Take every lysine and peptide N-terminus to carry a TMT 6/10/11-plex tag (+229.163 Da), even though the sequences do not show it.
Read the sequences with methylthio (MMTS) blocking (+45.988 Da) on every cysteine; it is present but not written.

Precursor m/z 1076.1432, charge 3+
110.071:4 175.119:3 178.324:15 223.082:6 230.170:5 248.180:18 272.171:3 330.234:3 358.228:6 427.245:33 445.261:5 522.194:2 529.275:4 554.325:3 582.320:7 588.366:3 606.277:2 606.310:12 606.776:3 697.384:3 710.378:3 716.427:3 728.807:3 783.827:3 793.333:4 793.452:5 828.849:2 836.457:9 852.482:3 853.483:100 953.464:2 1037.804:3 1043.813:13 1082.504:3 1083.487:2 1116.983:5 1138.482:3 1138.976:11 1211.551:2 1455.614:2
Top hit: QSHQNEEEEDEAVSTEHWHQSPRHA
Probability correct: 90%
Mods: only the fixed ones
Chemical formula: C131[13C]4H197N42[15N]O50
Precursor mass error: -6.9 ppm
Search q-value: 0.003
Protein match: Histidine-rich calcium-binding protein (Hrc, Q9WVE4)
Location: 389-413
Neutral mass: 3225.408 Da
Termini: one end was not made by the enzyme
Order not fixed by the main ion series: N5-E6, E9-D10, E11-A25
Annotation: 110.07 = Imm-H, 230.17 = cleaved tag, 330.23 = a1, 358.23 = b1, 427.25 = b2-H2O, 445.26 = b2, 554.33 = a3, 582.32 = b3, 606.28 = b8++, 606.78 = b8++ iso1, 710.38 = b4, 783.83 = b11-H2O++, 953.46 = b6, 1082.50 = b7, 1211.55 = b8, 1455.61 = b10

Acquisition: Origin (species): Mus musculus. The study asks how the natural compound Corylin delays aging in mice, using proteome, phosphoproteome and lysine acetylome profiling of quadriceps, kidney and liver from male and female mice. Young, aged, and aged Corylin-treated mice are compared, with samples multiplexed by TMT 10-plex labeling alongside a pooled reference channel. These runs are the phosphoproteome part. Tissue proteins extracted, trypsin digested, TMT 10-plex labeled and pooled; acetyl-lysine immunoaffinity enrichment, then TiO2 phosphopeptide enrichment of flow-through; 2D nanoLC-MS/MS on Dionex UltiMate 3000 with Orbitrap Fusion Lumos, MS2 quantification. Recorded for this sample: strain: C57BL/6J; material: quadriceps muscle; extract: TiO2 phosphopeptide enrichment (acetyl-lysine flow-through); sex: male; mixed groups: young, aged, aged + Corylin, pooled reference. Cleavage enzyme: trypsin. Spectra from Orbitrap Fusion Lumos.